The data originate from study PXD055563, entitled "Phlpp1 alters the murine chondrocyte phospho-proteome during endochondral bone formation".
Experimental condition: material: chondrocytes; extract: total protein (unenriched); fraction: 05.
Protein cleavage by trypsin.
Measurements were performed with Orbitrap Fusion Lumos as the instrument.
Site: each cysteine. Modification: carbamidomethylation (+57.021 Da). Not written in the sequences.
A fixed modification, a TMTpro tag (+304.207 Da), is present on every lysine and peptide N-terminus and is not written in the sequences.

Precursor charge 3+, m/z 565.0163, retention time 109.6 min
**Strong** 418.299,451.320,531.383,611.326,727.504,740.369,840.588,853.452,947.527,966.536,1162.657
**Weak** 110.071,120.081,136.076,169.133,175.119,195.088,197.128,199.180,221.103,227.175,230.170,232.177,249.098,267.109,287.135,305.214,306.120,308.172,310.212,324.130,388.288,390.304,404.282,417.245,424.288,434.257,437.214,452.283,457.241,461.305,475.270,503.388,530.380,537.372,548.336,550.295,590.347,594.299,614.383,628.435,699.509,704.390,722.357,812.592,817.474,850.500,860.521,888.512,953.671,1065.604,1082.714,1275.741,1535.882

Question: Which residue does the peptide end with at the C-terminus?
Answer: Arginine (R)

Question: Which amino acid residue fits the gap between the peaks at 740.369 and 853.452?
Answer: Observed 113.083, residue mass 113.084, matched to leucine or isoleucine (L/I).

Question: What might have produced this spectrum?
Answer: IIPVLLEHGLER
How sure: firm, 99%
Other possibilities: none

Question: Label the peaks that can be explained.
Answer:
immonium H	110.071
internal-PV-CO	169.133
y1	175.119
internal-HG	195.088
internal-PV	197.128
internal-LL-CO	199.180
internal-LL	227.175
internal-EH-H2O	249.098
internal-EH	267.109
y2-NH3	287.135
intact tag	305.214
internal-EHG-H2O	306.120
internal-HGL	308.172
internal-IPV	310.212
internal-EHG	324.130
a1	390.304
y3	417.245
b1	418.299
internal-LEHG	437.214
y4-NH3	457.241
a2	503.388
b2	531.383
y5-NH3	594.299
y5	611.326
b3	628.435
a4	699.509
y6-H2O	722.357
b4	727.504
y6	740.369
a5	812.592
b5	840.588
y7	853.452
b6	953.671
y8	966.536
y9	1065.604
b7	1082.714
y10	1162.657
y11	1275.741